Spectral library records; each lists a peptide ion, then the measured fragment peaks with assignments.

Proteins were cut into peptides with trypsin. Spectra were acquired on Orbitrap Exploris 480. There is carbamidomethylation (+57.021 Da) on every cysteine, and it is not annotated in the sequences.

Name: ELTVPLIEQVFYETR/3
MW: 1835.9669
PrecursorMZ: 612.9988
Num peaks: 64
120.081 20 immonium F
129.066 5
129.102 3
136.076 7 immonium Y
147.076 2
158.093 2 y1-NH3
173.129 6 internal TV-CO
175.119 8 y1
183.149 17 internal PL-CO
197.129 5 internal VP
199.181 2
201.124 3 internal TV
211.144 25 internal PL
215.139 19 a2
225.124 6 b2-H2O
240.098 6 internal EQ-H2O
243.135 10 b2
258.109 5 internal EQ
259.141 2 y2-NH3
268.978 2
276.167 20 y2
283.144 5 internal FY-CO
308.160 9
311.139 2 internal FY
324.228 9 internal PLI
326.171 18 b3-H2O
340.187 2
344.182 6 b3
370.172 2
371.192 3 internal IEQ
379.235 7
397.245 4
405.209 15 y3
407.228 7
407.262 2
425.240 14 b4-H2O
425.274 2
443.249 5 b4
453.271 19 internal PLIE
470.297 5
522.293 4 b5-H2O
551.246 2 y4-NH3
553.337 3
568.272 41 y4
581.330 15 internal PLIEQ
635.376 10 b6-H2O
649.391 2
653.386 4 b6
680.396 6 internal PLIEQV
715.340 100 y5
748.461 5 b7-H2O
766.469 2 b7
814.408 51 y6
842.536 2
924.466 9 y7-H2O
925.440 10 y7-NH3
942.468 34 y7
1036.472 6
1053.489 5
1055.480 2
1071.511 41 y8
1184.595 22 y9
1297.683 4 y10
1394.732 8 y11
ID confidence: 99%